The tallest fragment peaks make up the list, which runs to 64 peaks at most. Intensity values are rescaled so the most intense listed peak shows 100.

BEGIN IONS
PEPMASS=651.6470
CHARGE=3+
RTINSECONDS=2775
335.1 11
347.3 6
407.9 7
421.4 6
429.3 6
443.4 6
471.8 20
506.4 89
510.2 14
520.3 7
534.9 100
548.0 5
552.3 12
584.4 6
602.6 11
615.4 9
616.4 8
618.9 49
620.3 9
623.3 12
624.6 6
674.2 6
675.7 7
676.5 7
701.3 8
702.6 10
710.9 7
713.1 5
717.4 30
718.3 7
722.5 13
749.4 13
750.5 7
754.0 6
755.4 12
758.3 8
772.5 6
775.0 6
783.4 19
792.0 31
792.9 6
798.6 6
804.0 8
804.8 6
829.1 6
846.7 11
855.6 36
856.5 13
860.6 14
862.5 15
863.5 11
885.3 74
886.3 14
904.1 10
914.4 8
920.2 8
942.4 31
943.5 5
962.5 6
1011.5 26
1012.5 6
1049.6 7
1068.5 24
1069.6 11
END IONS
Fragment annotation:
534.9: y9^2
506.4: y8^2
885.3: y15^2
618.9: y11^2
942.4: b9
717.4: b6
1011.5: y8
1068.5: y9
471.8: b9^2
783.4: y6
860.6: b15^2
510.2: y4
722.5: b13^2
623.3: y5
1069.6: y9 iso1
904.1: b16^2
914.4: y7
804.0: b14^2
718.3: b6 iso1
520.3: b10^2
407.9: b7^2
1012.5: y8 iso1
443.4: b8^2
347.3: y3
943.5: b9 iso1
Candidate sequences: {"AIKEC[+57.0215]DPAGPMC[+57.0215]LYISK": 0.99}
Mods: carbamidomethylation on C5 and carbamidomethylation on C12
Theoretical neutral mass: 1951.9206 Da
Error: -0.7 ppm
Matched intensity: 62%
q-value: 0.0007
Protein: Elongation factor 2 (EF2, Q9M655)
Position in protein: 338-354

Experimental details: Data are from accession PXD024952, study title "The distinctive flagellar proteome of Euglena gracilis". The sample was obtained from Euglena gracilis. Sample details: strain: Z1; medium: Hutner's medium; material: flagellar fraction. Cleaved with trypsin. The instrument in this experiment was LTQ Orbitrap Velos; ions were fragmented by CID. Fragments were measured at unit resolution, so match them within 0.5 m/z.